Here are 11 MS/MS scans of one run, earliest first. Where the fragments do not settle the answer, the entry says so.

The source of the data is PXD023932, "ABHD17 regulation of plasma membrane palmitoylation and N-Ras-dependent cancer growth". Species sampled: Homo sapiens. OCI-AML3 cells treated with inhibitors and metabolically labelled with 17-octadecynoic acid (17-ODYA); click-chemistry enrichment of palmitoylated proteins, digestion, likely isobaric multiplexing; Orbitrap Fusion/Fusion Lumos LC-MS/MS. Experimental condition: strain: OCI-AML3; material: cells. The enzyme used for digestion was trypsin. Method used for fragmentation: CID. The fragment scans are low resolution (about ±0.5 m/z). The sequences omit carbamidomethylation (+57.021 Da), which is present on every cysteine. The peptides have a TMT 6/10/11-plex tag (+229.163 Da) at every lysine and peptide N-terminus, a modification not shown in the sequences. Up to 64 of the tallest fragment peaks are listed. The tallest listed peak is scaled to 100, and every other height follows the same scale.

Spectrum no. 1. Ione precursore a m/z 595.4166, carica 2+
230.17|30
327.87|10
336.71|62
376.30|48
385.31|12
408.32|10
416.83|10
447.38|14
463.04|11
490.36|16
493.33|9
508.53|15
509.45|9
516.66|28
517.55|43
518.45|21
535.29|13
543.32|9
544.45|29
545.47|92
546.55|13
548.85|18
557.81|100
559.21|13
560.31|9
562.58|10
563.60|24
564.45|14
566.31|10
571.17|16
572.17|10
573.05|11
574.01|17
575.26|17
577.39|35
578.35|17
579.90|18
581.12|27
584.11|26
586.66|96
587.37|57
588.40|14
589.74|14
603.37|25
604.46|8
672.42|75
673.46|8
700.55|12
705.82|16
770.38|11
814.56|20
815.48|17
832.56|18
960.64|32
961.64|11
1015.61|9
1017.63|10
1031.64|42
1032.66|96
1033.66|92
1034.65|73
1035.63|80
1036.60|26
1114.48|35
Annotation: none made
Peptide matches: unidentified

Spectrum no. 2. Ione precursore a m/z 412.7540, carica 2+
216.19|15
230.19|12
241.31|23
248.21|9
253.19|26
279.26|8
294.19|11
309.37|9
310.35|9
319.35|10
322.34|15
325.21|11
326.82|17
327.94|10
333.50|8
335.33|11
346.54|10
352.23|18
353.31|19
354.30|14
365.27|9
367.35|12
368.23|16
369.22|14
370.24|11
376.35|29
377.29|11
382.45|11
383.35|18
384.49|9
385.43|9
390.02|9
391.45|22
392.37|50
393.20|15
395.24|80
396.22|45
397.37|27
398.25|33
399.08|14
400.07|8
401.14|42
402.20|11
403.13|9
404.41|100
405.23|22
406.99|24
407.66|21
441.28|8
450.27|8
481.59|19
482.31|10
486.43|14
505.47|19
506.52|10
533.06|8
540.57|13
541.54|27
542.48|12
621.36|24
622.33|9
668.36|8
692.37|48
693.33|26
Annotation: none made
Peptide matches: no peptide assigned

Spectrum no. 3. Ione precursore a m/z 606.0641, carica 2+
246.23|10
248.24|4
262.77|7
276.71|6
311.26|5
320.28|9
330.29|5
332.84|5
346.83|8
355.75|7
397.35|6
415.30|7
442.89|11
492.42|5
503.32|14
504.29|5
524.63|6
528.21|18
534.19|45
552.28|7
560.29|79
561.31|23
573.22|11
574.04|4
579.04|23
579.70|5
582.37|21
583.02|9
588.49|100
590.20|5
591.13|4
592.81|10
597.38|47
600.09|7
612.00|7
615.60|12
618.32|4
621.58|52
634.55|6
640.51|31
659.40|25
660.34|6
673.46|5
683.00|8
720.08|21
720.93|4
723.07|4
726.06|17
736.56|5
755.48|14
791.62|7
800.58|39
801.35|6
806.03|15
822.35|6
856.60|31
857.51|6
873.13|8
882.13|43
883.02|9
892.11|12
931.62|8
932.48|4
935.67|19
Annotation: none made
Peptide matches: none found

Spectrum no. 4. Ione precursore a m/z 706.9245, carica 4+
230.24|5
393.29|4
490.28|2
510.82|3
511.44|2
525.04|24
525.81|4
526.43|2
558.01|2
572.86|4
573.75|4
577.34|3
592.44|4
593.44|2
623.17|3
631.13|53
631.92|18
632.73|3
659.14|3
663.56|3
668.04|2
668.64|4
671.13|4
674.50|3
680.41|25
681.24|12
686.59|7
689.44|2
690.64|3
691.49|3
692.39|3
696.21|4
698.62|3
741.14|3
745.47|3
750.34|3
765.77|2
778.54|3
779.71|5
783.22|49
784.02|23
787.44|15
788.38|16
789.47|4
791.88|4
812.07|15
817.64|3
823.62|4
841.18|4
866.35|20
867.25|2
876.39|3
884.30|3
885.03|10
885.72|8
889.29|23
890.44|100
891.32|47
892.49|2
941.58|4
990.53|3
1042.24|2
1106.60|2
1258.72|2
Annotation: 490.28 y2, 577.34 y3, 787.44 y5, 783.22 y10^2, 889.29 y12^2, 393.29 b1, 592.44 b3, 691.49 b4, 525.04 b5^2, 631.13 b7^2, 680.41 b12^3
Peptide matches:
- YAQVKPDGTYVKPLSNK (very strong)

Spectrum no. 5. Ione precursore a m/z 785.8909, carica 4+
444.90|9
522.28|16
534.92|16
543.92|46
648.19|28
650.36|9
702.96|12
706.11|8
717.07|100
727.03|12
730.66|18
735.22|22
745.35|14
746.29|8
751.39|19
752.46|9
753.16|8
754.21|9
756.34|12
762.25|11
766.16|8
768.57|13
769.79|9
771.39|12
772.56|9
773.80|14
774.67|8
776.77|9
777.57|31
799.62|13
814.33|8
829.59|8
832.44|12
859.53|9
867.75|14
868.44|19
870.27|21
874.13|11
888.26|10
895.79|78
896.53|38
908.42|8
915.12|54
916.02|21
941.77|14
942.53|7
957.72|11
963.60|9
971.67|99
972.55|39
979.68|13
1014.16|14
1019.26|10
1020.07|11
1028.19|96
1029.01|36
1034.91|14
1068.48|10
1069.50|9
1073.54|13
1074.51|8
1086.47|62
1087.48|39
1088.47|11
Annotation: 522.28 y4, 650.36 y5, 751.39 y6, 888.26 y7, 444.90 y7^2, 1086.47 y9, 543.92 y9^2, 941.77 y16^2, 1034.91 y17^2, 745.35 b5, 832.44 b6, 1073.54 b8, 829.59 b12^2, 915.12 b14^2, 971.67 b15^2, 1028.19 b16^2, 814.33 b6-H2O, 799.62 y14^2 or y20^3, 746.29 b5+i, 752.46 y6+i, 1074.51 b8+i, 1087.48 y9+i
Peptide matches:
- SPESDSIQWFHNGNLIPTHTQPSYR (very strong)

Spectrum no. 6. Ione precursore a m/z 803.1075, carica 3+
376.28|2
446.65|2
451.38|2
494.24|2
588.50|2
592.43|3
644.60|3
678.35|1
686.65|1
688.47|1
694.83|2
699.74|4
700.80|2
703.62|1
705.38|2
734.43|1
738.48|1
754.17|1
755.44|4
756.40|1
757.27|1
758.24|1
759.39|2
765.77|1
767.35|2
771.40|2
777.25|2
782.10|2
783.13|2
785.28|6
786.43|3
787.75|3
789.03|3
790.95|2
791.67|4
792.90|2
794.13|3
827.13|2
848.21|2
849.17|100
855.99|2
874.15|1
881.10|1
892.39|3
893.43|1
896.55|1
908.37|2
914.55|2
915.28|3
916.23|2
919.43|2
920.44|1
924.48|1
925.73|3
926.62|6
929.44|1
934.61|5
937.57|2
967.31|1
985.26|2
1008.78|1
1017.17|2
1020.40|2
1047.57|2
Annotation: 376.28 y1, 592.43 y3, 755.44 y4, 892.39 y5, 1020.40 y6, 588.50 b8^2, 827.13 b12^2, 756.40 y4+i, 893.43 y5+i
Peptide matches:
- AQFETLQQLVQHYSEK (strong)

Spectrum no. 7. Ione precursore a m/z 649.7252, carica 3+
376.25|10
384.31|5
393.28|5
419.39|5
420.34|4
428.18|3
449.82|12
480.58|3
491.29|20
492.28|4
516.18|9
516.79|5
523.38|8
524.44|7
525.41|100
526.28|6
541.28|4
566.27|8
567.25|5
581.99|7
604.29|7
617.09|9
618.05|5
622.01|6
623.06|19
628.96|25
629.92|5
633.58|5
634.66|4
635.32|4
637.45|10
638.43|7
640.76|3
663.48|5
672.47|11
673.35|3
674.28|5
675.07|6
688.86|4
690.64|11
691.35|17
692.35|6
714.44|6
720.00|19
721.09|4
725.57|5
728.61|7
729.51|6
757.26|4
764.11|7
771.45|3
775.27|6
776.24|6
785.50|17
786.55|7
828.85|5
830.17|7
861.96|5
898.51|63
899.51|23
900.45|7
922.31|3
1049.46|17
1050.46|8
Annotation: 376.25 y1, 491.29 y2, 604.29 y3, 691.35 y4, 1049.46 y7, 525.41 y7^2, 581.99 y8^2, 688.86 y10^2, 785.50 b5, 898.51 b6, 449.82 b6^2, 628.96 b9^2, 720.00 b11-H2O^2, 672.47 b4 or b10^2, 492.28 y2+i, 692.35 y4+i, 899.51 b6+i, 1050.46 y7+i
Peptide matches:
- ELVTIIPNFSLDK (very strong)

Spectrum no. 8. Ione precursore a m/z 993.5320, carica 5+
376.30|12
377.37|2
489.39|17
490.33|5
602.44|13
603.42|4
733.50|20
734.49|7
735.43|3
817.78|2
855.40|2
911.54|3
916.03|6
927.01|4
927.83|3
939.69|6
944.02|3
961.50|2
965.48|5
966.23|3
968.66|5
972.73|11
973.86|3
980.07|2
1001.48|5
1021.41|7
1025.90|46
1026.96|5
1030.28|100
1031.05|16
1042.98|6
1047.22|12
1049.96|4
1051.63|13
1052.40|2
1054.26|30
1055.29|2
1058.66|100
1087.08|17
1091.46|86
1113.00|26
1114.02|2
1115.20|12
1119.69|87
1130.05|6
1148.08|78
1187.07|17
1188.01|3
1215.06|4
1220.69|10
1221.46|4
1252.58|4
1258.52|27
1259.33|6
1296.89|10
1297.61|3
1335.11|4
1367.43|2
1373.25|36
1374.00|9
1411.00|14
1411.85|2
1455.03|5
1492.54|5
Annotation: none made
Peptide matches: unknown

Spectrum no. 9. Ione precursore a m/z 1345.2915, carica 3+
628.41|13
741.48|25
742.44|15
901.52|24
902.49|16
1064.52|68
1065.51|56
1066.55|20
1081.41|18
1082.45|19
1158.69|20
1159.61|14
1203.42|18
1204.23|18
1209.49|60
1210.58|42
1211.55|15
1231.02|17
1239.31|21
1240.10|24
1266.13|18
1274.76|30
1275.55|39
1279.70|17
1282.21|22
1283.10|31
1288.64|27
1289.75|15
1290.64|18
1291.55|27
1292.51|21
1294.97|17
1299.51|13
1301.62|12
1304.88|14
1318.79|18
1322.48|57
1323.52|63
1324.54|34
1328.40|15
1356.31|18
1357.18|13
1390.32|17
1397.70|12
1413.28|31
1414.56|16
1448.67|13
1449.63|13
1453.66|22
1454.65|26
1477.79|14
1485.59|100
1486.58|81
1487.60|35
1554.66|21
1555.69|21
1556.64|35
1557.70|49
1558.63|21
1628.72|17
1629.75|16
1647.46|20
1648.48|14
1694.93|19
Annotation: none made
Peptide matches: not identified

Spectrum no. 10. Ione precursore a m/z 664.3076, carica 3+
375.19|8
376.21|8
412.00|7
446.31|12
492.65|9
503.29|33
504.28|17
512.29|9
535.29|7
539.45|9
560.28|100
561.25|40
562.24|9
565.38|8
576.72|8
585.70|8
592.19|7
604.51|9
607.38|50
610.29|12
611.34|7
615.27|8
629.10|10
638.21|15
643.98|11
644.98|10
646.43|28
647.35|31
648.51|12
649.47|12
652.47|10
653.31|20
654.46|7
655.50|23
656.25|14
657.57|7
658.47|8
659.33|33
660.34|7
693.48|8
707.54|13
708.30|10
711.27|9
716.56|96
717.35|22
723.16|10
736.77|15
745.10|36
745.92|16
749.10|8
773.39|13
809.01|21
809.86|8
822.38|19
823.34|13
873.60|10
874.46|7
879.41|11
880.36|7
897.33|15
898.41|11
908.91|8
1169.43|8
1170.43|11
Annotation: none made
Peptide matches: no confident match

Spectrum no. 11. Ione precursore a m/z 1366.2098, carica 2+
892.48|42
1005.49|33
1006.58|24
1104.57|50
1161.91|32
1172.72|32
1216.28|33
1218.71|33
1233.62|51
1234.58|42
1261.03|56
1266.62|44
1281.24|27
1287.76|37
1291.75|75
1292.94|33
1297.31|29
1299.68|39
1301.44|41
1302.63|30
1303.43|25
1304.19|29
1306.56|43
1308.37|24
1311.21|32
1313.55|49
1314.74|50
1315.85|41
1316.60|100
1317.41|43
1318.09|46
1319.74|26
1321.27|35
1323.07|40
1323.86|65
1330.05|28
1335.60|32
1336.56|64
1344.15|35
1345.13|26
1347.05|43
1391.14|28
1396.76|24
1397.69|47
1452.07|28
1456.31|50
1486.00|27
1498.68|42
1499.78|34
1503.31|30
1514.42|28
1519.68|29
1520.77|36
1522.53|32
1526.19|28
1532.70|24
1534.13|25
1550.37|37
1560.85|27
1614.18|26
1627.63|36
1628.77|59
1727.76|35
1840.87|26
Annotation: 1172.72 y10, 1335.60 y11, 1498.68 y12, 1627.63 y13, 892.48 b6, 1005.49 b7, 1104.57 b8, 1233.62 b9, 1396.76 b10, 1006.58 b7+i, 1234.58 b9+i, 1499.78 y12+i
Peptide matches:
- FATLTELVEYYTQQQGVLQDR (strong)